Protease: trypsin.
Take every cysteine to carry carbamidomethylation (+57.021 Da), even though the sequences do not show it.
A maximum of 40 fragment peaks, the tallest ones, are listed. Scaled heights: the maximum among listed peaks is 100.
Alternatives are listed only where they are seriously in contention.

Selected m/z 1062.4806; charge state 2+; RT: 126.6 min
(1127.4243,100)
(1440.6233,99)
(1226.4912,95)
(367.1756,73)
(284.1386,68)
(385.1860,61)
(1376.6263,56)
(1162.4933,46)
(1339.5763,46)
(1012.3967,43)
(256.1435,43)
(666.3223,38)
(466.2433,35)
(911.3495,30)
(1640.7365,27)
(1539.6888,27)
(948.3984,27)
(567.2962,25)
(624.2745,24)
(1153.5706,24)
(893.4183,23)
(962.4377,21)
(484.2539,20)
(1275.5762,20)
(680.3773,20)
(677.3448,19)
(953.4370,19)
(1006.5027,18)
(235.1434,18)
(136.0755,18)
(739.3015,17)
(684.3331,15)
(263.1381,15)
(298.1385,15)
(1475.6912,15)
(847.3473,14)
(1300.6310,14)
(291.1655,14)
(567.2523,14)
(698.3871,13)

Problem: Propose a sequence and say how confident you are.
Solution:
1) AEPWTVTLVDTGDDSM[+15.9949]TGGR: secure

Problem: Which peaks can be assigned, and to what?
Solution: y6 624.2745, y7 739.3015, y9 911.3495, y10 1012.3967, y11 1127.4243, y12 1226.4912, y13 1339.5763, y14 1440.6233, y15 1539.6888, y16 1640.7365, y18++ 962.4377, b3 298.1385, b6 684.3331, y9-CH4SO 847.3473, y10-CH4SO 948.3984, y12-CH4SO 1162.4933, y13-CH4SO 1275.5762, y14-CH4SO 1376.6263, y15-CH4SO 1475.6912, y18-H2O++ 953.4370, b5-H2O 567.2523, b6-H2O 666.3223, internal-PW-CO 256.1435, internal-PW 284.1386, internal-PWT-H2O 367.1756, internal-PWT 385.1860, internal-PWTV 484.2539, internal-PWTVTL 698.3871

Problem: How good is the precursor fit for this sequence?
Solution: The m/z calculates to 1062.4811, so the error is -0.5 ppm.

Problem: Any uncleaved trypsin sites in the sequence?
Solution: Missed sites: 0.

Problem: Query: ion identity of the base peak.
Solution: The peak at m/z 1127.4243 is the ion y11, which here means the last 11 residues (DTGDDSMTGGR), charge 1+.

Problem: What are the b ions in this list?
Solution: b3 and b6.